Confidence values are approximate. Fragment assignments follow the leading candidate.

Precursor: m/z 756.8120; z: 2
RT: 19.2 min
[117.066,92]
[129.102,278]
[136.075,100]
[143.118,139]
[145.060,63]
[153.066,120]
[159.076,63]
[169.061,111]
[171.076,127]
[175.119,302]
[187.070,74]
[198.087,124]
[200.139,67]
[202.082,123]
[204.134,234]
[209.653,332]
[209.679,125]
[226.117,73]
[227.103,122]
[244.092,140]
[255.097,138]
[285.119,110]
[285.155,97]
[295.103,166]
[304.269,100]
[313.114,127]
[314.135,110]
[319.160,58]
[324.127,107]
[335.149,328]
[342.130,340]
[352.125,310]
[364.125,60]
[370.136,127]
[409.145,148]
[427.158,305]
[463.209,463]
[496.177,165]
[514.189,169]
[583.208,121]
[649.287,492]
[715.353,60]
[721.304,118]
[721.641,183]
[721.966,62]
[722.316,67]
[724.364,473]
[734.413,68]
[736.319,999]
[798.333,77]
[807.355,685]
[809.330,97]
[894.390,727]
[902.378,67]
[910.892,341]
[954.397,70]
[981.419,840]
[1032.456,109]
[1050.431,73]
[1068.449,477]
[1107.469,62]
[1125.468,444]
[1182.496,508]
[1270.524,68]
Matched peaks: 175.119 y1 +R, 335.149 y2 +C(+57.02), 463.209 y3 +Q, 649.287 y4 +W, 736.319 y5 +S, 807.355 y6 +A, 894.390 y7 +S, 981.419 y8 +S, 1068.449 y9 +S, 1125.468 y10 +G, 1182.496 y11 +G, 187.070 b2 +EG, 244.092 b3 +G, 1107.469 y10-H2O, 169.061 b2-H2O, 313.114 b4-H2O, 370.136 b5-H2O, 427.158 b6-H2O, 514.189 b7-H2O, 159.076 a2, 117.066 int(GS-CO), 145.060 int(GS), 202.082 int(GGS)
Suggested sequence: EGGSGGSSSASWQC(+57.02)R (prob. 99%)
Molecular formula: C58H89N21O25S
Precursor mass error: +2.3 ppm
Matched intensity: 57%
Cleavages seen: 13 of 14
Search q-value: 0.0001
Protein match: AP2 domain transcription factor AP2VIII-2 (TGGT1_233120, S7V332)
Residues: 503-517

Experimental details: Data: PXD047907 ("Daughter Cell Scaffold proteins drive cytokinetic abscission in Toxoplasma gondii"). Organism of origin: Toxoplasma gondii GT1. The sample: material: tachyzoites. Digestion was done with trypsin. Acquired on Q Exactive.